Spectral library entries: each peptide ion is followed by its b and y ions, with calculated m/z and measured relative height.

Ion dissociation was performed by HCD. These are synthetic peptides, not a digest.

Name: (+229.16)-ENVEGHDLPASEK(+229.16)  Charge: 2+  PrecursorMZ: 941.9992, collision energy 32
359.213 17 b1
376.276 32 y1
473.256 23 b2
505.318 10 y2
505.741 5 b7 2+
562.283 3 b8 2+
563.309 2 y8 2+
572.324 24 b3
591.819 1 y9 2+
592.350 19 y3
656.341 1 y10 2+
663.387 5 y4
701.367 42 b4
705.875 1 y11 2+
754.365 2 b12 2+
758.388 20 b5
760.440 100 y5
762.896 8 y12 2+
873.524 68 y6
895.447 18 b6
988.551 25 y7
1010.474 98 b7
1123.558 44 b8
1125.610 13 y8
1182.632 29 y9
1220.611 2 b9
1291.648 7 b10
1311.674 15 y10
1378.680 3 b11
1410.743 4 y11
1507.723 9 b12
1524.786 7 y12

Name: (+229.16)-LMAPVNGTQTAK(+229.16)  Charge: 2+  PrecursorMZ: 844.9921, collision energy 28
343.254 38 b1
376.276 24 y1
447.313 10 y2
474.295 51 b2
545.332 100 b3
548.361 11 y3
572.830 8 y9 2+
608.348 6 y10 2+
642.385 4 b4
676.419 7 y4
741.453 10 b5
777.467 3 y5
834.488 15 y6
855.496 10 b6
948.531 16 y7
1013.565 5 b8
1141.624 4 b9
1144.652 70 y9
1215.689 22 y10
1242.671 7 b10
1313.708 8 b11
1346.730 24 y11

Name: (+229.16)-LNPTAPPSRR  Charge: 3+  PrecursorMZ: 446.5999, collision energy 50
175.119 45 y1
258.156 5 y4 2+
306.682 3 y5 2+
343.254 54 b1
418.252 1 y3
457.297 100 b2
498.273 12 y9 2+
515.305 5 y4
554.350 4 b3
612.358 3 y5
655.398 3 b4

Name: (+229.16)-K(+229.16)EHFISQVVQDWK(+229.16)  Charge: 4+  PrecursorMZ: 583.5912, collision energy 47
285.181 2 b3 3+
294.218 2 b1 2+
334.204 2 b4 3+
358.739 26 b2 2+
376.276 47 y1
400.910 2 b6 3+
427.268 100 b3 2+
443.596 1 b7 3+
500.803 81 b4 2+
557.345 30 b5 2+
562.355 38 y2
587.428 3 b1
600.861 23 b6 2+
664.890 20 b7 2+
677.382 15 y3
714.424 2 b8 2+
716.471 5 b2
805.441 9 y4
853.530 5 b3
904.509 2 y5
1000.598 3 b4